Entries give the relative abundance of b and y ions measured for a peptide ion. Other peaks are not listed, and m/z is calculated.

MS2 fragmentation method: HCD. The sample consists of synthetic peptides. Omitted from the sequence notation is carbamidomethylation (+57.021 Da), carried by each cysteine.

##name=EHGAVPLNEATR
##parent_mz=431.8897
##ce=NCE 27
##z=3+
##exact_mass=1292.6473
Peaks
175.1190  8 y1, 267.1088  5 b2, 276.1666  11 y2
295.6483  3 y5 2+, 296.1479  34 b6 2+, 324.1302  2 b3
347.2037  29 y3, 395.1674  16 b4, 400.7167  10 y7 2+
409.7114  1 b8 2+, 474.2327  2 b9 2+, 476.2463  35 y4
494.2358  100 b5, 590.2892  86 y5, 591.2885  35 b6
703.3734  8 y6, 704.3726  13 b7, 800.4261  3 y7
818.4155  3 b8
$$$$

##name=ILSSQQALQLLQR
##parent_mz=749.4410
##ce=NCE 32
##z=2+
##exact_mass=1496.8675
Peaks
175.1190  32 y1, 227.1754  66 b2, 303.1775  46 y2
314.2074  19 b3, 401.2395  2 b4, 416.2616  45 y3
421.2664  1 y7 2+, 485.2956  2 y8 2+, 529.3456  52 y4
549.3250  2 y9 2+, 636.3569  2 y11 2+, 657.4042  68 y5
692.8990  4 y12 2+, 728.3937  8 b7, 770.4883  77 y6
841.5254  100 y7, 969.5840  85 y8, 1082.6205  3 b10
1097.6426  30 y9, 1184.6746  31 y10, 1271.7067  86 y11
1384.7906  5 y12
$$$$

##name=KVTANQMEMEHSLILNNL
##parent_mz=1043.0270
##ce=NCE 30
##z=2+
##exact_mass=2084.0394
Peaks
132.1019  3 y1, 228.1707  10 b2, 246.1448  16 y2
329.2183  6 b3, 360.1878  21 y3, 400.2554  11 b4
473.2718  16 y4, 514.2984  6 b5, 586.3559  5 y5
642.3569  8 b6, 650.2947  37 b11 2+, 693.8107  100 b12 2+
750.3527  93 b13 2+, 773.3975  12 b7, 806.8947  94 b14 2+
863.4368  42 b15 2+, 902.4400  13 b8, 920.4582  37 b16 2+
923.5309  9 y8, 977.4797  33 b17 2+, 1162.5231  20 b10
1299.5820  11 b11, 1386.6140  11 b12, 1499.6981  7 b13
$$$$

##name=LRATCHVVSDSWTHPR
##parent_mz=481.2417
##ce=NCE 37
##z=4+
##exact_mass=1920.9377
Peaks
175.1190  37 y1, 205.1190  10 y3 2+, 255.6428  6 y4 2+
272.1717  100 y2, 348.6824  3 y5 2+, 370.1870  76 b6 2+
392.1985  13 y6 2+, 409.2306  49 y3, 419.7213  45 b7 2+
442.2773  8 b4, 449.7119  3 y7 2+, 469.2555  25 b8 2+
493.2279  11 y8 2+, 510.2783  68 y4, 512.7715  4 b9 2+
542.7621  7 y9 2+, 570.2849  29 b10 2+, 592.2964  6 y10 2+
602.3079  54 b5, 613.8010  10 b11 2+, 696.3576  12 y5
739.3668  52 b6, 783.3896  23 y6, 838.4352  8 b7
898.4166  12 y7, 985.4486  29 y8, 1084.5171  4 y9
1139.5626  3 b10, 1226.5946  2 b11
$$$$

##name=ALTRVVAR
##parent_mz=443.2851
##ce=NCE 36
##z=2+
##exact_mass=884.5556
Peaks
175.1190  100 y1, 185.1284  36 b2, 221.6423  1 b4 2+
246.1561  15 y2, 271.1765  3 b5 2+, 286.1761  4 b3
300.7007  6 y5 2+, 345.2245  28 y3, 351.2245  15 y6 2+
407.7665  7 y7 2+, 442.2773  27 b4, 444.2929  67 y4
541.3456  21 b5, 640.4141  43 b6, 711.4512  31 b7
$$$$

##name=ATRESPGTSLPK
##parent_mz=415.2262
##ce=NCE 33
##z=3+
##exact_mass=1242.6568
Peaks
147.1128  14 y1, 173.0921  3 b2, 244.1656  100 y2
273.1375  4 b5 2+, 321.6639  3 b6 2+, 329.1932  7 b3
350.2054  11 y7 2+, 357.2496  8 y3, 444.2816  13 y4
458.2358  12 b4, 536.2933  2 y10 2+, 545.2678  61 b5
586.8171  4 y11 2+, 602.3508  22 y6, 699.3420  13 b7
887.4218  2 b9
$$$$